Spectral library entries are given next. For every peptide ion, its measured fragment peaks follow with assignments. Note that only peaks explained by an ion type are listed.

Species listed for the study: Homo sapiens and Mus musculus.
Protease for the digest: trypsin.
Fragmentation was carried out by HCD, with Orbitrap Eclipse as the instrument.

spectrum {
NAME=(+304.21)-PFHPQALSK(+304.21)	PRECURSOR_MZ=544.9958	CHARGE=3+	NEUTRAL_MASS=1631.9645
mz=120.08 intensity=14.7 label=Imm-F
mz=198.12 intensity=13.0 label=int PQ-CO
mz=200.10 intensity=4.7 label=int QA
mz=201.12 intensity=4.0 label=int LS
mz=226.12 intensity=42.6 label=int PQ
mz=235.12 intensity=5.9 label=int HP
mz=297.16 intensity=32.2 label=int PQA
mz=305.21 intensity=42.0 label=whole tag
mz=343.70 intensity=17.0 label=b3^2
mz=374.27 intensity=3.9 label=a1
mz=392.23 intensity=3.6 label=b4^2
mz=410.24 intensity=5.0 label=int PQAL
mz=451.32 intensity=78.5 label=y1
mz=456.26 intensity=24.9 label=b5^2
mz=491.78 intensity=6.0 label=b6^2
mz=520.34 intensity=5.5 label=y2-H2O
mz=521.34 intensity=45.5 label=a2
mz=538.35 intensity=64.5 label=y2
mz=549.34 intensity=100.0 label=b2
mz=651.44 intensity=28.0 label=y3
mz=658.40 intensity=63.5 label=a3
mz=686.39 intensity=50.7 label=b3
mz=722.47 intensity=39.7 label=y4
mz=833.51 intensity=11.1 label=y5-NH3
mz=850.53 intensity=8.3 label=y5
mz=911.51 intensity=3.5 label=b5
mz=947.58 intensity=15.7 label=y6
}
P(correct): 99%